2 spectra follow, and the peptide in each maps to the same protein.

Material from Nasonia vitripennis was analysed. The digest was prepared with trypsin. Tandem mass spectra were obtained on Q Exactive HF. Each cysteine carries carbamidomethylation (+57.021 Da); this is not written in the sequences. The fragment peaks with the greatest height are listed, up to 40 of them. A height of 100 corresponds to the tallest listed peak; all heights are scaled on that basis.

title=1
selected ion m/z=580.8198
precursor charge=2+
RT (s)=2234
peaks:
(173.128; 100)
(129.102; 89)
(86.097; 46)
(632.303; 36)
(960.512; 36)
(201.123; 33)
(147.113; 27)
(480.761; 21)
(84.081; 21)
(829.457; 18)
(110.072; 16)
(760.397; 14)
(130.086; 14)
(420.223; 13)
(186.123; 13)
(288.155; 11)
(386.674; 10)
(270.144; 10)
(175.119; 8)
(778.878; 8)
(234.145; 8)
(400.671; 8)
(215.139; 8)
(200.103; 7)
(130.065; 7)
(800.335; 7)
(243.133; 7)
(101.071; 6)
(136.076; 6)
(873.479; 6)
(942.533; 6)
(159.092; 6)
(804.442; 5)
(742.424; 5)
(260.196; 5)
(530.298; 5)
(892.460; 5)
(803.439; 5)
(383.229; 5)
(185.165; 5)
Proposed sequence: TVSLKPDWSK (almost certain, 99%)
Ion assignments: 173.128 is a2 | 129.102 is y1-H2O | 86.097 is L/I immonium | 632.303 is y5 | 960.512 is y8 | 201.123 is b2 | 147.113 is y1 | 480.761 is y8^2+ | 84.081 is K-NH3 immonium | 760.397 is y6 | 130.086 is y1-NH3 | 420.223 is y3 | 288.155 is b3 | 270.144 is b3-H2O | 234.145 is y2 | 873.479 is y7 | 159.092 is W immonium | 530.298 is y9^2+ | 383.229 is b4-H2O
Apparently also in the isolation window: GKCTTDHISAAGPWLK (3+, m/z 581.29): 186.123 is b2 | 260.196 is y2 | 742.424 is y7 | 800.335 is b7 | 829.457 is y8 | 942.533 is y9

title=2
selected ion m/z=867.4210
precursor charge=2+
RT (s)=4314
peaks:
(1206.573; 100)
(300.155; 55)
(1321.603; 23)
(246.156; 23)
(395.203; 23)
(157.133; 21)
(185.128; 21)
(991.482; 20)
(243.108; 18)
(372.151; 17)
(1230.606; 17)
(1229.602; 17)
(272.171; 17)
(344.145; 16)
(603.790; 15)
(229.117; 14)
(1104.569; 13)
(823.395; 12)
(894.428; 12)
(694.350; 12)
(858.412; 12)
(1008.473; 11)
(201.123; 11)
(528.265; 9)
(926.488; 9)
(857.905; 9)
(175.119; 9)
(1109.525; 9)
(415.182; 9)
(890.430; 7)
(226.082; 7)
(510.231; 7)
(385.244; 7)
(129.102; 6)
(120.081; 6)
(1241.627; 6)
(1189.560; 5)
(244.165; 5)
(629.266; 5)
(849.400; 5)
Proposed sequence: ALDLDPTNAEALDGYR (almost certain, 99%)
Ion assignments: 1206.573 is y11 | 300.155 is b3 | 1321.603 is y12 | 395.203 is y3 | 157.133 is a2 | 185.128 is b2 | 344.145 is internal DLD | 603.790 is y11^2+ | 229.117 is internal LD | 823.395 is y7 | 894.428 is y8 | 694.350 is y6 | 858.412 is prec-H2O^2+ | 1008.473 is y9 | 201.123 is internal LD-CO | 528.265 is b5 | 175.119 is y1 | 1109.525 is y10 | 510.231 is y4

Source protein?
Stress-induced-phosphoprotein 1 (100119701, A0A7M7G5E0).

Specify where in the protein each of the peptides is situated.
TVSLKPDWSK (64-73), ALDLDPTNAEALDGYR (463-478).

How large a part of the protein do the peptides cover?
Residue count: 26 covered of 549 total (5%).